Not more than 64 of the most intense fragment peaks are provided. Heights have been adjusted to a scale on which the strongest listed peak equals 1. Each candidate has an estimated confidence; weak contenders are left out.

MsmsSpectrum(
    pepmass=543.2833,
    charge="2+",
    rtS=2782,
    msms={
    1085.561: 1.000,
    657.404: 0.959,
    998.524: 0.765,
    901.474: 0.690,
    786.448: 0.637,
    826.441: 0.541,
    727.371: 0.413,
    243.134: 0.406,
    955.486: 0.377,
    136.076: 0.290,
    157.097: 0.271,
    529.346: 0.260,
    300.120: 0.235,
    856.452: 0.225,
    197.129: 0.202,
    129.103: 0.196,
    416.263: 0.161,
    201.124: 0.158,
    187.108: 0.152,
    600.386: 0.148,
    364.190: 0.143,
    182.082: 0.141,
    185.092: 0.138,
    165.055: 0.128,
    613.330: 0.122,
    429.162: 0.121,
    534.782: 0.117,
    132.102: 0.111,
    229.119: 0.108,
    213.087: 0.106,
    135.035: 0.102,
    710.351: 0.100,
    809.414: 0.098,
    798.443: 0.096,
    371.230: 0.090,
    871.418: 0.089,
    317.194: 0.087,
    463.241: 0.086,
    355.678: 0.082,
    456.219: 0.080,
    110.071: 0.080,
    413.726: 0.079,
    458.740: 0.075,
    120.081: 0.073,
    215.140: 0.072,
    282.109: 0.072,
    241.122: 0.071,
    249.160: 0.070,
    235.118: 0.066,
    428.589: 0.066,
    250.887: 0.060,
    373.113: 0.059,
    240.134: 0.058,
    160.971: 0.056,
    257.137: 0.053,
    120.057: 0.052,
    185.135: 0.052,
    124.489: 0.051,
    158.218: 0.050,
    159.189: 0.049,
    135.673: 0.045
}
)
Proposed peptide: SPDEGALVRAA
Estimated confidence: 0.99
Modifications: none; Error: +0.7 ppm; Source protein: Phospholipid-transporting ATPase IA (ATP8A1, Q9Y2Q0); Taxon: Homo sapiens; Neutral mass: 1084.552 Da; Order not shown by the fragments: none
Matched peaks: 317.19 (y(3)) | 416.26 (y(4)) | 529.35 (y(5)) | 600.39 (y(6)) | 657.40 (y(7)) | 786.45 (y(8)) | 901.47 (y(9)) | 998.52 (y(10)) | 185.09 (b(2)) | 300.12 (b(3)) | 429.16 (b(4)) | 463.24 (b(9)(2+)) | 282.11 (b(3)-H2O) | 157.10 (a(2)) | 1085.56 (precursor) | 213.09 (internal PD)
Likely interfering peptide: KEINQNVEI [z=2] - 132.10 (y(1)) | 371.23 (b(3)) | 613.33 (b(5)) | 727.37 (b(6)) | 826.44 (b(7)) | 955.49 (b(8))

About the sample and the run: Species of origin: Homo sapiens. Recorded for this sample: material: primary tumor tissue (large intestine); clinical group: mucinous adenocarcinoma; extract: HLA class I peptides (W6/32 immunoprecipitation). Prep note: protease digestion skipped. MS/MS acquired on Orbitrap Ascend.